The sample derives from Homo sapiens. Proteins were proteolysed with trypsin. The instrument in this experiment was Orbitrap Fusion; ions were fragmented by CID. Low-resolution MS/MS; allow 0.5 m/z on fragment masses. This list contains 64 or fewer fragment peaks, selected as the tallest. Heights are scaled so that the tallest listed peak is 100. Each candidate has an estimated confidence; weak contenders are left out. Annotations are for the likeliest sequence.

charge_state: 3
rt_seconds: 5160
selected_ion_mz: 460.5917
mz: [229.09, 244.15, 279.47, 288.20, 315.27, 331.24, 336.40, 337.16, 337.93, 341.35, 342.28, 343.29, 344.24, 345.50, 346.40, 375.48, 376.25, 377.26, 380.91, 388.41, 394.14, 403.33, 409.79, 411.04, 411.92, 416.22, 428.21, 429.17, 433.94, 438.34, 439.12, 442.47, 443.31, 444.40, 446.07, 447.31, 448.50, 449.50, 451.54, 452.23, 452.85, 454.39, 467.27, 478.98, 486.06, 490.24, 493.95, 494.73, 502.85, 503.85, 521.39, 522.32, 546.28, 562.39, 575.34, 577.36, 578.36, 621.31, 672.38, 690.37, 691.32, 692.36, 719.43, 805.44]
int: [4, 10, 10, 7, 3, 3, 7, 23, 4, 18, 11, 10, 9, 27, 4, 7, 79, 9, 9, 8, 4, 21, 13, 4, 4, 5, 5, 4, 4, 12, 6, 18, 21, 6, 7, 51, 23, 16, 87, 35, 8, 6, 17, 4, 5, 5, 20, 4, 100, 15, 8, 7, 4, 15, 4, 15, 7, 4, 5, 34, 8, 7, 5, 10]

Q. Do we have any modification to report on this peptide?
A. Yes. On the peptide: a TMT 6/10/11-plex tag on the N-terminus and a TMT 6/10/11-plex tag on K8.

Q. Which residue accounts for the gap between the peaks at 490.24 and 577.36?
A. The gap amounts to 87.12; the matching residue is serine (S) at residue mass 87.03.

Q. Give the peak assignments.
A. 376.25: y(1) +K[+229.1629] | 447.31: y(2) +A | 575.34: y(3) +Q | 288.20: y(3)^2+ | 490.24: b(2) +[+229.1629]-EM | 577.36: b(3) +S | 805.44: b(5) +ID | 403.33: b(5)^2+ | 467.27: b(6)^2+ +Q | 502.85: b(7)^2+ +A | 493.95: b(7)-H2O^2+ | 331.24: a(1) | 690.37: y(4) or b(4) | 377.26: y(1) 13C | 578.36: b(3) 13C

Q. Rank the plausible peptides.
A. [+229.1629]-EMSIDQAK[+229.1629] [near certain]

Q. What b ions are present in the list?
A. b2, b3, b5, b6 and b7.

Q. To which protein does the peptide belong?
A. Solute carrier family 12 member 2 (SLC12A2, P55011), residues 834 to 841.